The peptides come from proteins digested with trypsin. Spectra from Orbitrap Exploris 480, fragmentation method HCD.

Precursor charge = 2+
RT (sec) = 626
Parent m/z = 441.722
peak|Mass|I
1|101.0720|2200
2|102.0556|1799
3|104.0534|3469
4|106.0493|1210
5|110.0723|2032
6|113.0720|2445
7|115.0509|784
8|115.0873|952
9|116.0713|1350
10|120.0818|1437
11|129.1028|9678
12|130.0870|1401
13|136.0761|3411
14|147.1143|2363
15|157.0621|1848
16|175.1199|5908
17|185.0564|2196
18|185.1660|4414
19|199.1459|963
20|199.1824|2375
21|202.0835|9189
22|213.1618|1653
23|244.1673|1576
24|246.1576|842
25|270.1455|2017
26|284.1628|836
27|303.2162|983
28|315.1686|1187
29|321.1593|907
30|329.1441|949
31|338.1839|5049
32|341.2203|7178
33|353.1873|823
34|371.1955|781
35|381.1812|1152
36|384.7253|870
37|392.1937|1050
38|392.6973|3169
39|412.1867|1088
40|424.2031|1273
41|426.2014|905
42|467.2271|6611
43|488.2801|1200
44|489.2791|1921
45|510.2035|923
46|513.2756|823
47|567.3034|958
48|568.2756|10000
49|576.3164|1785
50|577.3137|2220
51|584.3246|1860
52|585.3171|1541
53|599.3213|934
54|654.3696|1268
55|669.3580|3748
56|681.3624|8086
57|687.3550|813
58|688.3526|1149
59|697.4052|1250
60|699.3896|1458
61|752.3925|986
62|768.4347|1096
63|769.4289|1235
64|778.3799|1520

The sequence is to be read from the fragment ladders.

The precursor is at m/z 441.722, its charge is 2+, and its neutral mass is 881.429 Da.

y series | from C-terminus | start H2O + H+ (19.018):
y1 175.1199: +156.1021 = R
y2 338.1839: +163.0640 = Y
y3 467.2271: +129.0432 = E
y4 568.2756: +101.0485 = T
y5 681.3624: +113.0868 = L/I
From: last y ion; to: whole peptide (MH+); difference: 201.07 = a gap that could be N + S

We read the b series from the N-terminus, starting from a proton (1.007):
b2 202.0835: +201.0762 = a gap that could be N + S
b3 315.1686: +113.0851 = L/I

The steps fix (201.0762 Da)LTEYR, where a mass stands for residues that they leave open. Mass does not tell L from I, so L stands for either.

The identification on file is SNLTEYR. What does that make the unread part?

The gap of 201.0762 is SN, calculated 201.075.
Whole peptide: calculated 881.424 Da, measured 881.429.

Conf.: 99%
Fragment annotation: 102.06 (immonium E), 136.08 (immonium Y), 175.12 (y1), 185.06 (b2-17), 202.08 (b2), 315.17 (b3), 321.16 (y2-17), 338.18 (y2), 467.23 (y3), 568.28 (y4), 681.36 (y5), 778.38 (y6-17)